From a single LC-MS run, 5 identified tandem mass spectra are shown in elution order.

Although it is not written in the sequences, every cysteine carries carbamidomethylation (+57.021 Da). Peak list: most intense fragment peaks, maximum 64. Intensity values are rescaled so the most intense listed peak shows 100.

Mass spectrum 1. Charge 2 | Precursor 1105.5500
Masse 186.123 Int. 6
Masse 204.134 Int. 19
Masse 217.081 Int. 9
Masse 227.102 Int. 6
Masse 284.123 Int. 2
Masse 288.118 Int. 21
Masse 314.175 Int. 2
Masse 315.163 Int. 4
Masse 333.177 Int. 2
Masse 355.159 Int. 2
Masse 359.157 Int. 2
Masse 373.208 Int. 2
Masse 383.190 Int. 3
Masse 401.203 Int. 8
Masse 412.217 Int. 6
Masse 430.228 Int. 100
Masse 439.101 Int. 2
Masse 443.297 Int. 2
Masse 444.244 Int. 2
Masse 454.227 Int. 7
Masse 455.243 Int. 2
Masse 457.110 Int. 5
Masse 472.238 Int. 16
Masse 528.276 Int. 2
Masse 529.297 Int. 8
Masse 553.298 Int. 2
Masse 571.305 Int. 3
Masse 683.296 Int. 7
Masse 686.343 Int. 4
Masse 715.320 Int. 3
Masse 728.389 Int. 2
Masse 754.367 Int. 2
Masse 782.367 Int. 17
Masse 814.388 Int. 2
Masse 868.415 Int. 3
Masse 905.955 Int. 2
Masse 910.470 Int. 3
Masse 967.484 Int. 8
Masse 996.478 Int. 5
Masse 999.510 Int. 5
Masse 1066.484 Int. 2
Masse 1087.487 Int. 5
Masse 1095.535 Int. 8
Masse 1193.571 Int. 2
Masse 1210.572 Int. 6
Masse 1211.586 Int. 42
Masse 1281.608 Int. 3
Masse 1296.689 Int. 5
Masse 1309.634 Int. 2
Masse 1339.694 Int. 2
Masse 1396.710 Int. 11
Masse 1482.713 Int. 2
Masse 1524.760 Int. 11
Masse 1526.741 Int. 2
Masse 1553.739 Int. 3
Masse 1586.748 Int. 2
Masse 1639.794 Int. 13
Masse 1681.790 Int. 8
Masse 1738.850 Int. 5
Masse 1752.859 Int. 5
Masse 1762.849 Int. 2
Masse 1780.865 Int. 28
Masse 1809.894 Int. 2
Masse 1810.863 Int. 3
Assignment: SEALAVDGAGKPGAEEAQVPEGK, probability 99%
Calculated monoisotopic mass: 2209.0863 Da; Explained intensity: 78%; Backbone bonds with an ion: 15 of 22; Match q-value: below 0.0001; Measured neutral mass: 2209.085 Da
Peak annotations:
Masse 186.123 Int. 6 (y(2)-18)
Masse 204.134 Int. 19 (y(2))
Masse 217.081 Int. 9 (b(2))
Masse 227.102 Int. 6 (internal-PE)
Masse 284.123 Int. 2 (internal-PEG)
Masse 288.118 Int. 21 (b(3))
Masse 314.175 Int. 2 (?)
Masse 315.163 Int. 4 (y(3)-18)
Masse 333.177 Int. 2 (y(3))
Masse 355.159 Int. 2 (internal-PGAE)
Masse 359.157 Int. 2 (?)
Masse 373.208 Int. 2 (a(4))
Masse 383.190 Int. 3 (b(4)-18)
Masse 401.203 Int. 8 (b(4))
Masse 412.217 Int. 6 (y(4)-18)
Masse 430.228 Int. 100 (y(4))
Masse 439.101 Int. 2 (?)
Masse 443.297 Int. 2 (?)
Masse 444.244 Int. 2 (a(5))
Masse 454.227 Int. 7 (b(5)-18)
Masse 455.243 Int. 2 (?)
Masse 457.110 Int. 5 (?)
Masse 472.238 Int. 16 (b(5))
Masse 528.276 Int. 2 (?)
Masse 529.297 Int. 8 (y(5))
Masse 553.298 Int. 2 (b(6)-18)
Masse 571.305 Int. 3 (b(6))
Masse 683.296 Int. 7 (?)
Masse 686.343 Int. 4 (b(7))
Masse 715.320 Int. 3 (?)
Masse 728.389 Int. 2 (y(7))
Masse 754.367 Int. 2 (y(16)-17(2+))
Masse 782.367 Int. 17 (?)
Masse 814.388 Int. 2 (b(9))
Masse 868.415 Int. 3 (?)
Masse 905.955 Int. 2 (?)
Masse 910.470 Int. 3 (?)
Masse 967.484 Int. 8 (?)
Masse 996.478 Int. 5 (?)
Masse 999.510 Int. 5 (b(11))
Masse 1066.484 Int. 2 (?)
Masse 1087.487 Int. 5 (?)
Masse 1095.535 Int. 8 (?)
Masse 1193.571 Int. 2 (y(12)-18)
Masse 1210.572 Int. 6 (?)
Masse 1211.586 Int. 42 (y(12))
Masse 1281.608 Int. 3 (?)
Masse 1296.689 Int. 5 (?)
Masse 1309.634 Int. 2 (?)
Masse 1339.694 Int. 2 (y(13))
Masse 1396.710 Int. 11 (y(14))
Masse 1482.713 Int. 2 (b(16))
Masse 1524.760 Int. 11 (y(16))
Masse 1526.741 Int. 2 (?)
Masse 1553.739 Int. 3 (b(17))
Masse 1586.748 Int. 2 (?)
Masse 1639.794 Int. 13 (y(17))
Masse 1681.790 Int. 8 (b(18))
Masse 1738.850 Int. 5 (y(18))
Masse 1752.859 Int. 5 (?)
Masse 1762.849 Int. 2 (b(19)-18)
Masse 1780.865 Int. 28 (b(19))
Masse 1809.894 Int. 2 (y(19))
Masse 1810.863 Int. 3 (?)

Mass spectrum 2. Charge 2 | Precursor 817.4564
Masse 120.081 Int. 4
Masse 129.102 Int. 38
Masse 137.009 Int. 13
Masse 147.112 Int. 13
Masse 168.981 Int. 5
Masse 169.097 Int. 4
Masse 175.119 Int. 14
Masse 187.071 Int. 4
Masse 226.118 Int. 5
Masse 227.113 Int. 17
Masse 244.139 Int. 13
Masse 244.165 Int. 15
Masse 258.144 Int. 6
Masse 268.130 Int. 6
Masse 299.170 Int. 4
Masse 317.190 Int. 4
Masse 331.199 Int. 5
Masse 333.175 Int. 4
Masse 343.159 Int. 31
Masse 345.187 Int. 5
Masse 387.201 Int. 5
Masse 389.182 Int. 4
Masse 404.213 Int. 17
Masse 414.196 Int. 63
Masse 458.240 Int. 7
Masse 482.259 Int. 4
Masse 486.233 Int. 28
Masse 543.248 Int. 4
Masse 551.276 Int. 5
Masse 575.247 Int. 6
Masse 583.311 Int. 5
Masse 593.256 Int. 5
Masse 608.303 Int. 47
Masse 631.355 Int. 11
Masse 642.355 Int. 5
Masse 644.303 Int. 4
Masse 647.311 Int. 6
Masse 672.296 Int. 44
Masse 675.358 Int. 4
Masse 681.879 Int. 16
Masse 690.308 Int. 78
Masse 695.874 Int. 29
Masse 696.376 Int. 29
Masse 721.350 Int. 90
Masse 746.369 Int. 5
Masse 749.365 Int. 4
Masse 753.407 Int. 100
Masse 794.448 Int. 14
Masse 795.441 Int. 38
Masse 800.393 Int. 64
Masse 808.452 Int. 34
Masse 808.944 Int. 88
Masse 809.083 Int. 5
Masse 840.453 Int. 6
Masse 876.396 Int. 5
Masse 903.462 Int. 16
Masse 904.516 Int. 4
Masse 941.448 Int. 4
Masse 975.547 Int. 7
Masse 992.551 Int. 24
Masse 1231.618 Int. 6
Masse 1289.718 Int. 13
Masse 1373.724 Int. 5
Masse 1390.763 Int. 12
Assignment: SRTPSLPTPPAREPK, probability 99%
Calculated monoisotopic mass: 1632.8948 Da; Explained intensity: 31%; Backbone bonds with an ion: 7 of 14; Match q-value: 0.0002; Measured neutral mass: 1632.898 Da
Peak annotations:
Masse 120.081 Int. 4 (?)
Masse 129.102 Int. 38 (y(1)-18)
Masse 137.009 Int. 13 (?)
Masse 147.112 Int. 13 (y(1))
Masse 168.981 Int. 5 (?)
Masse 169.097 Int. 4 (?)
Masse 175.119 Int. 14 (?)
Masse 187.071 Int. 4 (?)
Masse 226.118 Int. 5 (?)
Masse 227.113 Int. 17 (b(2)-17)
Masse 244.139 Int. 13 (b(2))
Masse 244.165 Int. 15 (y(2))
Masse 258.144 Int. 6 (?)
Masse 268.130 Int. 6 (?)
Masse 299.170 Int. 4 (?)
Masse 317.190 Int. 4 (a(3))
Masse 331.199 Int. 5 (?)
Masse 333.175 Int. 4 (?)
Masse 343.159 Int. 31 (?)
Masse 345.187 Int. 5 (b(3))
Masse 387.201 Int. 5 (?)
Masse 389.182 Int. 4 (?)
Masse 404.213 Int. 17 (?)
Masse 414.196 Int. 63 (?)
Masse 458.240 Int. 7 (?)
Masse 482.259 Int. 4 (?)
Masse 486.233 Int. 28 (?)
Masse 543.248 Int. 4 (?)
Masse 551.276 Int. 5 (?)
Masse 575.247 Int. 6 (?)
Masse 583.311 Int. 5 (?)
Masse 593.256 Int. 5 (?)
Masse 608.303 Int. 47 (?)
Masse 631.355 Int. 11 (b(12)(2+))
Masse 642.355 Int. 5 (b(6))
Masse 644.303 Int. 4 (?)
Masse 647.311 Int. 6 (?)
Masse 672.296 Int. 44 (?)
Masse 675.358 Int. 4 (?)
Masse 681.879 Int. 16 (?)
Masse 690.308 Int. 78 (?)
Masse 695.874 Int. 29 (b(13)(2+))
Masse 696.376 Int. 29 (b(13)(2+) iso1)
Masse 721.350 Int. 90 (?)
Masse 746.369 Int. 5 (?)
Masse 749.365 Int. 4 (?)
Masse 753.407 Int. 100 (?)
Masse 794.448 Int. 14 (y(7))
Masse 795.441 Int. 38 (?)
Masse 800.393 Int. 64 (?)
Masse 808.452 Int. 34 (precursor-18(2+))
Masse 808.944 Int. 88 (precursor-17(2+))
Masse 809.083 Int. 5 (?)
Masse 840.453 Int. 6 (b(8))
Masse 876.396 Int. 5 (?)
Masse 903.462 Int. 16 (?)
Masse 904.516 Int. 4 (?)
Masse 941.448 Int. 4 (?)
Masse 975.547 Int. 7 (?)
Masse 992.551 Int. 24 (y(9))
Masse 1231.618 Int. 6 (?)
Masse 1289.718 Int. 13 (y(12))
Masse 1373.724 Int. 5 (b(13)-17)
Masse 1390.763 Int. 12 (?)

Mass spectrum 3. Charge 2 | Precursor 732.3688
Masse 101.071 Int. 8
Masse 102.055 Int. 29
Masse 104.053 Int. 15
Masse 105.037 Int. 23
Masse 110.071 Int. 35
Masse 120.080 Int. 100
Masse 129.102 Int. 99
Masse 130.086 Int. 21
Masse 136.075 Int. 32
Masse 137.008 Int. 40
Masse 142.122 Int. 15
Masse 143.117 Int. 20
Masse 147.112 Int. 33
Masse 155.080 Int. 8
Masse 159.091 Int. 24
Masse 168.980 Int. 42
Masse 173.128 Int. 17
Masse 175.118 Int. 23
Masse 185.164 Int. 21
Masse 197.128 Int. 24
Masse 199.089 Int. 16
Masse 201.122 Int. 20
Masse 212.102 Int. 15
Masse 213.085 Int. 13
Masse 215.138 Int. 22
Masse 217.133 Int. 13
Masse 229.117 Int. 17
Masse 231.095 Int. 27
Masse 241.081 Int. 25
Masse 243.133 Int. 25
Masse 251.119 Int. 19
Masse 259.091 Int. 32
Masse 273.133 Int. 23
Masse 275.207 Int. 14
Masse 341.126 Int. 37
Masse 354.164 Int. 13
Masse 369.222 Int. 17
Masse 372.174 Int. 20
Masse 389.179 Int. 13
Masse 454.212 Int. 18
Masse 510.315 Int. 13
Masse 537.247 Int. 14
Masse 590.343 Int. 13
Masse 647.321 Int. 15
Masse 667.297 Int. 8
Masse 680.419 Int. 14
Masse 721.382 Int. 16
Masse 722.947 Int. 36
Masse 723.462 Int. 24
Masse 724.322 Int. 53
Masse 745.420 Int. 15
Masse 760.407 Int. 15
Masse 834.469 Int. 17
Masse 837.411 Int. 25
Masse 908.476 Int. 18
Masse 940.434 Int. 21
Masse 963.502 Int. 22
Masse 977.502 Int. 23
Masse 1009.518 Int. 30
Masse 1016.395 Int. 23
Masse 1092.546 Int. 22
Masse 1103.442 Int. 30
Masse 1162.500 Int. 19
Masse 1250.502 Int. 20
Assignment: EELEELMSDIKK, probability 99%
Calculated monoisotopic mass: 1462.7225 Da; Explained intensity: 27%; Backbone bonds with an ion: 8 of 11; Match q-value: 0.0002; Measured neutral mass: 1462.723 Da
Peak annotations:
Masse 101.071 Int. 8 (?)
Masse 102.055 Int. 29 (a(1))
Masse 104.053 Int. 15 (Imm-M)
Masse 105.037 Int. 23 (?)
Masse 110.071 Int. 35 (?)
Masse 120.080 Int. 100 (?)
Masse 129.102 Int. 99 (y(1)-18)
Masse 130.086 Int. 21 (y(1)-17)
Masse 136.075 Int. 32 (?)
Masse 137.008 Int. 40 (?)
Masse 142.122 Int. 15 (?)
Masse 143.117 Int. 20 (?)
Masse 147.112 Int. 33 (y(1))
Masse 155.080 Int. 8 (?)
Masse 159.091 Int. 24 (?)
Masse 168.980 Int. 42 (?)
Masse 173.128 Int. 17 (?)
Masse 175.118 Int. 23 (?)
Masse 185.164 Int. 21 (?)
Masse 197.128 Int. 24 (?)
Masse 199.089 Int. 16 (?)
Masse 201.122 Int. 20 (?)
Masse 212.102 Int. 15 (?)
Masse 213.085 Int. 13 (?)
Masse 215.138 Int. 22 (?)
Masse 217.133 Int. 13 (?)
Masse 229.117 Int. 17 (?)
Masse 231.095 Int. 27 (a(2))
Masse 241.081 Int. 25 (b(2)-18)
Masse 243.133 Int. 25 (?)
Masse 251.119 Int. 19 (?)
Masse 259.091 Int. 32 (b(2))
Masse 273.133 Int. 23 (?)
Masse 275.207 Int. 14 (y(2))
Masse 341.126 Int. 37 (?)
Masse 354.164 Int. 13 (b(3)-18)
Masse 369.222 Int. 17 (?)
Masse 372.174 Int. 20 (b(3))
Masse 389.179 Int. 13 (?)
Masse 454.212 Int. 18 (?)
Masse 510.315 Int. 13 (?)
Masse 537.247 Int. 14 (?)
Masse 590.343 Int. 13 (y(5))
Masse 647.321 Int. 15 (?)
Masse 667.297 Int. 8 (?)
Masse 680.419 Int. 14 (?)
Masse 721.382 Int. 16 (y(6))
Masse 722.947 Int. 36 (?)
Masse 723.462 Int. 24 (?)
Masse 724.322 Int. 53 (?)
Masse 745.420 Int. 15 (?)
Masse 760.407 Int. 15 (?)
Masse 834.469 Int. 17 (y(7))
Masse 837.411 Int. 25 (?)
Masse 908.476 Int. 18 (?)
Masse 940.434 Int. 21 (?)
Masse 963.502 Int. 22 (y(8))
Masse 977.502 Int. 23 (?)
Masse 1009.518 Int. 30 (?)
Masse 1016.395 Int. 23 (?)
Masse 1092.546 Int. 22 (y(9))
Masse 1103.442 Int. 30 (?)
Masse 1162.500 Int. 19 (?)
Masse 1250.502 Int. 20 (?)

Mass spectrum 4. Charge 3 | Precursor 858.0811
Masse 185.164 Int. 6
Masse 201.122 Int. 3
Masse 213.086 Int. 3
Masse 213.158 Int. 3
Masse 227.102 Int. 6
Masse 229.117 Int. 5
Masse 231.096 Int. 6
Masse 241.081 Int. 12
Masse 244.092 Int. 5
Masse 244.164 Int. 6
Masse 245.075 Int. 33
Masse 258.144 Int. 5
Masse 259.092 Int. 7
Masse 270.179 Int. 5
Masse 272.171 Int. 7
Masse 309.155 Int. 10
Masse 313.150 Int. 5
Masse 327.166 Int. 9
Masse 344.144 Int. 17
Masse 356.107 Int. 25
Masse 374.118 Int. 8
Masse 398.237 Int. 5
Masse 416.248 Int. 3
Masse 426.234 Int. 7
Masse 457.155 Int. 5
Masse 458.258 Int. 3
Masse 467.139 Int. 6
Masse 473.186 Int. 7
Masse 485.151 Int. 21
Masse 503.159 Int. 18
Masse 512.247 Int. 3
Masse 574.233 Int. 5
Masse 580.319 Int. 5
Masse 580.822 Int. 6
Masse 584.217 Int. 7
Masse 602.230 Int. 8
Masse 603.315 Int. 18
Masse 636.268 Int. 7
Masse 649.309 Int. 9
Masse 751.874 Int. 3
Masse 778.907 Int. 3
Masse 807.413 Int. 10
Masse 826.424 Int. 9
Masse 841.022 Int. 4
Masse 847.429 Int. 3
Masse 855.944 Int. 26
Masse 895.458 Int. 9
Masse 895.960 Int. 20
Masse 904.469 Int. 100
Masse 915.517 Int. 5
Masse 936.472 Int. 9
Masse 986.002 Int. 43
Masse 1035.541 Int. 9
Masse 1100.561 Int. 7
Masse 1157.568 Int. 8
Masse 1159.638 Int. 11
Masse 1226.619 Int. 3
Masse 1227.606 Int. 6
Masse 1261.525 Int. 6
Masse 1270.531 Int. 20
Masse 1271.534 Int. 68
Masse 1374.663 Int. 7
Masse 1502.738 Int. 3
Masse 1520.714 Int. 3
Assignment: EEDEVYPPGPYHPFPNYIRPR, probability 99%
Calculated monoisotopic mass: 2571.2183 Da; Explained intensity: 62%; Backbone bonds with an ion: 11 of 20; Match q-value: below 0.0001; Measured neutral mass: 2571.221 Da
Peak annotations:
Masse 185.164 Int. 6 (?)
Masse 201.122 Int. 3 (internal-EV-28)
Masse 213.086 Int. 3 (?)
Masse 213.158 Int. 3 (?)
Masse 227.102 Int. 6 (?)
Masse 229.117 Int. 5 (internal-EV)
Masse 231.096 Int. 6 (a(2))
Masse 241.081 Int. 12 (b(2)-18)
Masse 244.092 Int. 5 (?)
Masse 244.164 Int. 6 (?)
Masse 245.075 Int. 33 (internal-ED)
Masse 258.144 Int. 5 (?)
Masse 259.092 Int. 7 (b(2))
Masse 270.179 Int. 5 (?)
Masse 272.171 Int. 7 (y(2))
Masse 309.155 Int. 10 (?)
Masse 313.150 Int. 5 (?)
Masse 327.166 Int. 9 (?)
Masse 344.144 Int. 17 (internal-DEV)
Masse 356.107 Int. 25 (b(3)-18)
Masse 374.118 Int. 8 (b(3))
Masse 398.237 Int. 5 (?)
Masse 416.248 Int. 3 (?)
Masse 426.234 Int. 7 (?)
Masse 457.155 Int. 5 (?)
Masse 458.258 Int. 3 (y(7)(2+))
Masse 467.139 Int. 6 (?)
Masse 473.186 Int. 7 (internal-EDEV)
Masse 485.151 Int. 21 (b(4)-18)
Masse 503.159 Int. 18 (b(4))
Masse 512.247 Int. 3 (internal-PPGPY)
Masse 574.233 Int. 5 (a(5))
Masse 580.319 Int. 5 (y(9)(2+))
Masse 580.822 Int. 6 (y(9)(2+) iso1)
Masse 584.217 Int. 7 (b(5)-18)
Masse 602.230 Int. 8 (b(5))
Masse 603.315 Int. 18 (?)
Masse 636.268 Int. 7 (?)
Masse 649.309 Int. 9 (internal-PPGPYH)
Masse 751.874 Int. 3 (?)
Masse 778.907 Int. 3 (y(12)(2+))
Masse 807.413 Int. 10 (y(13)(2+))
Masse 826.424 Int. 9 (?)
Masse 841.022 Int. 4 (?)
Masse 847.429 Int. 3 (y(14)-17(2+))
Masse 855.944 Int. 26 (y(14)(2+))
Masse 895.458 Int. 9 (?)
Masse 895.960 Int. 20 (y(15)-17(2+))
Masse 904.469 Int. 100 (y(15)(2+))
Masse 915.517 Int. 5 (y(7))
Masse 936.472 Int. 9 (?)
Masse 986.002 Int. 43 (y(16)(2+))
Masse 1035.541 Int. 9 (y(17)(2+))
Masse 1100.561 Int. 7 (?)
Masse 1157.568 Int. 8 (y(19)(2+))
Masse 1159.638 Int. 11 (y(9))
Masse 1226.619 Int. 3 (?)
Masse 1227.606 Int. 6 (?)
Masse 1261.525 Int. 6 (?)
Masse 1270.531 Int. 20 (?)
Masse 1271.534 Int. 68 (?)
Masse 1374.663 Int. 7 (?)
Masse 1502.738 Int. 3 (?)
Masse 1520.714 Int. 3 (?)

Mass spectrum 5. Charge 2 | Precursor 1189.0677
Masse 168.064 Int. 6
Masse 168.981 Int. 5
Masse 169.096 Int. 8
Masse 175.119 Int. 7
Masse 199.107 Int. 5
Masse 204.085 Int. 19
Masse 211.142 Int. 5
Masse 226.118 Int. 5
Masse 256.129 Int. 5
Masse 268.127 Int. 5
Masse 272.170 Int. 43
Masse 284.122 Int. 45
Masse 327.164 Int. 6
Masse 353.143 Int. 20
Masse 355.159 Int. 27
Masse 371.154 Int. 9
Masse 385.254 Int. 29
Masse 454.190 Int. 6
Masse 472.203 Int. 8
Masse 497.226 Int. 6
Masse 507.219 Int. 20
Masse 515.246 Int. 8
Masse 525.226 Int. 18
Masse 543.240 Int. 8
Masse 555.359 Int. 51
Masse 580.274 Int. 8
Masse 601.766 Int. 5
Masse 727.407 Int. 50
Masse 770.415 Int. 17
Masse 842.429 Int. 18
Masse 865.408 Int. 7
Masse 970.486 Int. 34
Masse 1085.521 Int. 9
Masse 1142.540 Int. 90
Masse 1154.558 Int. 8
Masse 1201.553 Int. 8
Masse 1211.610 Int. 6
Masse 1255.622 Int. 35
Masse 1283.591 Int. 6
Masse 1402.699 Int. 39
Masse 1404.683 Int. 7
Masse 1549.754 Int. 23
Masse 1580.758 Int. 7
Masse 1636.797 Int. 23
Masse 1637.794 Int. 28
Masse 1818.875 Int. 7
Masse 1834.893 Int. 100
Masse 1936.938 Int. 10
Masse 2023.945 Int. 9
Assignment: APGESTPTSFFIGDQDGDAVLPR, probability 99%
Calculated monoisotopic mass: 2376.1234 Da; Explained intensity: 80%; Backbone bonds with an ion: 17 of 22; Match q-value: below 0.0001; Measured neutral mass: 2376.121 Da
Peak annotations:
Masse 168.064 Int. 6 (?)
Masse 168.981 Int. 5 (?)
Masse 169.096 Int. 8 (b(2))
Masse 175.119 Int. 7 (y(1))
Masse 199.107 Int. 5 (internal-TP)
Masse 204.085 Int. 19 (?)
Masse 211.142 Int. 5 (internal-LP)
Masse 226.118 Int. 5 (b(3))
Masse 256.129 Int. 5 (?)
Masse 268.127 Int. 5 (?)
Masse 272.170 Int. 43 (y(2))
Masse 284.122 Int. 45 (internal-PGE)
Masse 327.164 Int. 6 (a(4))
Masse 353.143 Int. 20 (?)
Masse 355.159 Int. 27 (b(4))
Masse 371.154 Int. 9 (internal-PGES)
Masse 385.254 Int. 29 (y(3))
Masse 454.190 Int. 6 (?)
Masse 472.203 Int. 8 (internal-PGEST)
Masse 497.226 Int. 6 (?)
Masse 507.219 Int. 20 (?)
Masse 515.246 Int. 8 (a(6))
Masse 525.226 Int. 18 (b(6)-18)
Masse 543.240 Int. 8 (b(6))
Masse 555.359 Int. 51 (y(5))
Masse 580.274 Int. 8 (internal-PTSFF)
Masse 601.766 Int. 5 (?)
Masse 727.407 Int. 50 (y(7))
Masse 770.415 Int. 17 (?)
Masse 842.429 Int. 18 (y(8))
Masse 865.408 Int. 7 (?)
Masse 970.486 Int. 34 (y(9))
Masse 1085.521 Int. 9 (y(10))
Masse 1142.540 Int. 90 (y(11))
Masse 1154.558 Int. 8 (?)
Masse 1201.553 Int. 8 (?)
Masse 1211.610 Int. 6 (?)
Masse 1255.622 Int. 35 (y(12))
Masse 1283.591 Int. 6 (?)
Masse 1402.699 Int. 39 (y(13))
Masse 1404.683 Int. 7 (?)
Masse 1549.754 Int. 23 (y(14))
Masse 1580.758 Int. 7 (?)
Masse 1636.797 Int. 23 (y(15))
Masse 1637.794 Int. 28 (y(15) iso1)
Masse 1818.875 Int. 7 (?)
Masse 1834.893 Int. 100 (y(17))
Masse 1936.938 Int. 10 (?)
Masse 2023.945 Int. 9 (?)

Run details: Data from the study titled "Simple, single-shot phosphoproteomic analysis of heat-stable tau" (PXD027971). Species listed for the study: Macaca mulatta and Rattus norvegicus. Enzymatic digestion was performed using trypsin. Spectrometer: Q Exactive.